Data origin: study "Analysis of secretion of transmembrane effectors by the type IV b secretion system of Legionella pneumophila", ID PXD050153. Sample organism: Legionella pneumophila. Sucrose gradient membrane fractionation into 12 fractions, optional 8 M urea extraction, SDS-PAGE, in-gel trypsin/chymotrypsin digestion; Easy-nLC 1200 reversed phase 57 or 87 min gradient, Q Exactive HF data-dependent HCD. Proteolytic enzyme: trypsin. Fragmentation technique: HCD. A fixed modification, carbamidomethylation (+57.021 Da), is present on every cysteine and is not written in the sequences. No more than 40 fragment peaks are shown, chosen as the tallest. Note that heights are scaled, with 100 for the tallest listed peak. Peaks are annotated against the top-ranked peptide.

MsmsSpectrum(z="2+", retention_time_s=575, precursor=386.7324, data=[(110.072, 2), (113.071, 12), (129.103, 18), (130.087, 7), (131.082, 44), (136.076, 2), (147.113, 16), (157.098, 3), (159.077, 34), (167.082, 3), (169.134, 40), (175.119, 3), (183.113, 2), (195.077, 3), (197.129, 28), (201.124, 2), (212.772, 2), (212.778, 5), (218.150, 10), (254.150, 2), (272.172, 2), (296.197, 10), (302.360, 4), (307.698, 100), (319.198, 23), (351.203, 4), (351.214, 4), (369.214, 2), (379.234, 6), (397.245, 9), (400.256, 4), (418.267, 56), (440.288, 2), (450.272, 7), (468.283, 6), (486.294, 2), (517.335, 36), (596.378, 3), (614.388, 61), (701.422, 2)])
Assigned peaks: 147.113 is y1 +K, 218.150 is y2 +A, 319.198 is y3 +T, 418.267 is y4 +V, 517.335 is y5 +V, 614.388 is y6 +P, 307.698 is y6^2+, 701.422 is y7 +S, 351.214 is y7^2+, 159.077 is b2 +AS, 129.103 is y1-H2O, 130.087 is y1-NH3, 201.124 is y2-NH3, 400.256 is y4-H2O, 596.378 is y6-H2O, 131.082 is a2, 169.134 is int. PV-CO, 197.129 is int. PV, 296.197 is int. PVV, 397.245 is int. PVVT, 468.283 is int. PVVTA
Peptide call: ASPVVTAK
Confidence in the match: 99%
Close rivals: none close
Formula: C34H61N9O11
Mass error: +1.5 ppm
Intensity explained: 88%
Cleavages seen: 7 of 7
Protein: SPOR domain-containing protein (JBJ86_01950, A0AAN5PH53)
Position in protein: 150-157
Neutral mass: 771.450 Da